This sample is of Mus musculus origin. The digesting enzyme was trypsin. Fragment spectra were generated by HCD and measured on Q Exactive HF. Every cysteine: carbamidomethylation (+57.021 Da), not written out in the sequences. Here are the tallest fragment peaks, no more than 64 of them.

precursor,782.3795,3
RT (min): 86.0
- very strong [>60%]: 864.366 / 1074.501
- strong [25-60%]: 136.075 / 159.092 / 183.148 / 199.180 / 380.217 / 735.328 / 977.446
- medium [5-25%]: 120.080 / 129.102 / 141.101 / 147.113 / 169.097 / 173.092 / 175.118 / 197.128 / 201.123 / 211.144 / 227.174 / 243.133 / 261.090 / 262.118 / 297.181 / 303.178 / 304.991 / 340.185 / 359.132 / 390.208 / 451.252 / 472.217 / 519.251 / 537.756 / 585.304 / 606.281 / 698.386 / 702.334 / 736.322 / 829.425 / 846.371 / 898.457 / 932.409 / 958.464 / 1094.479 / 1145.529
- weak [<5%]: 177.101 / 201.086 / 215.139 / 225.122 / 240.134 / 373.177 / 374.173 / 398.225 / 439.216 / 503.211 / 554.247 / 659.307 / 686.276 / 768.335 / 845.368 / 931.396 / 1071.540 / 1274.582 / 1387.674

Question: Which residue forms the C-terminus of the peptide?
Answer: Arginine (R).

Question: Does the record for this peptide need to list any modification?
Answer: The answer is no.

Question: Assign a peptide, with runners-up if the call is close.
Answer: LLWGDIMELEAPLEESESQR - very strong, 99%

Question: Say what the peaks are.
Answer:
141.101	internal-AP-CO
159.092	Imm-W
169.097	internal-AP
173.092	internal-EA-CO
175.118	y1
183.148	internal-PL-CO
199.180	a2
201.086	internal-EA
211.144	internal-PL
215.139	internal-EL-CO
225.122	internal-EL-H2O
227.174	b2
243.133	internal-EL
261.090	internal-ME
303.178	y2
340.185	internal-PLE
359.132	internal-WGD
373.177	y3-NH3
374.173	internal-IME
390.208	y3
472.217	internal-LWGD
519.251	y4
537.756	y9++
585.304	b5
606.281	y5
698.386	b6
735.328	y6
829.425	b7
864.366	y7
958.464	b8
977.446	y8
1071.540	b9
1074.501	y9
1145.529	y10
1274.582	y11
1387.674	y12

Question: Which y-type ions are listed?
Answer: y1, y2, y3, y4, y5, y6, y7, y8, y9, y10, y11 and y12.

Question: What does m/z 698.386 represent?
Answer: The peak at m/z 698.386 is the ion b6, which here means the first 6 residues (LLWGDI), charge 1+.